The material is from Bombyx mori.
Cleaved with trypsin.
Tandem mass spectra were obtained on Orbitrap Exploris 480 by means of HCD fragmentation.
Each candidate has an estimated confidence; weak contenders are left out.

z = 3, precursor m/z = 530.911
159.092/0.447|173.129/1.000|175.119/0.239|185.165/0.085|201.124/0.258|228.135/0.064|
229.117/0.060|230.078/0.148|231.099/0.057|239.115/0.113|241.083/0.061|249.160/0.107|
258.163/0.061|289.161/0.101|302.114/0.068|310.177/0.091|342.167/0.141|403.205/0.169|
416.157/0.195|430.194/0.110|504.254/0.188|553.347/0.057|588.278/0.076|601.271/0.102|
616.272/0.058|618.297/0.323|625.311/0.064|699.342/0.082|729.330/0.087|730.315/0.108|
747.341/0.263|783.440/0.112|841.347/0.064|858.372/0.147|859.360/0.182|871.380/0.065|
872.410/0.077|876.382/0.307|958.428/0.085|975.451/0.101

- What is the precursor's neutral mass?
  (m/z − 1.00728) × 3 = 1589.711 Da.

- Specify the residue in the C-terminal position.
  Arginine (R).

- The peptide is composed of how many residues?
  13 amino acid residues.

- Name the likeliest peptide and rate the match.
  SINDWVEENTNNR
Confidence: high

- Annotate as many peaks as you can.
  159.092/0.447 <immonium W>|173.129/1.000 <a2>|175.119/0.239 <y1>|185.165/0.085 <none>|201.124/0.258 <b2>|228.135/0.064 <int(IN)>|
229.117/0.060 <int(VE)>|230.078/0.148 <int(ND)>|231.099/0.057 <none>|239.115/0.113 <none>|241.083/0.061 <none>|249.160/0.107 <none>|
258.163/0.061 <none>|289.161/0.101 <y2>|302.114/0.068 <int(DW)>|310.177/0.091 <none>|342.167/0.141 <none>|403.205/0.169 <y3>|
416.157/0.195 <int(NDW)>|430.194/0.110 <b4>|504.254/0.188 <y4>|553.347/0.057 <none>|588.278/0.076 <a5>|601.271/0.102 <y5-NH3>|
616.272/0.058 <b5>|618.297/0.323 <y5>|625.311/0.064 <none>|699.342/0.082 <none>|729.330/0.087 <y6-H2O>|730.315/0.108 <y6-NH3>|
747.341/0.263 <y6>|783.440/0.112 <none>|841.347/0.064 <none>|858.372/0.147 <y7-H2O>|859.360/0.182 <y7-NH3>|871.380/0.065 <none>|
872.410/0.077 <none>|876.382/0.307 <y7>|958.428/0.085 <y8-NH3>|975.451/0.101 <y8>

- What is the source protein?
  Antichymotrypsin-2 (P80034), residues 134 to 146 (not unique: other genes encoding it, 5).

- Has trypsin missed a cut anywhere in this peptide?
  Missed sites: 0.

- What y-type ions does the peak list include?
  y1, y2, y3, y4, y5, y6, y7 and y8.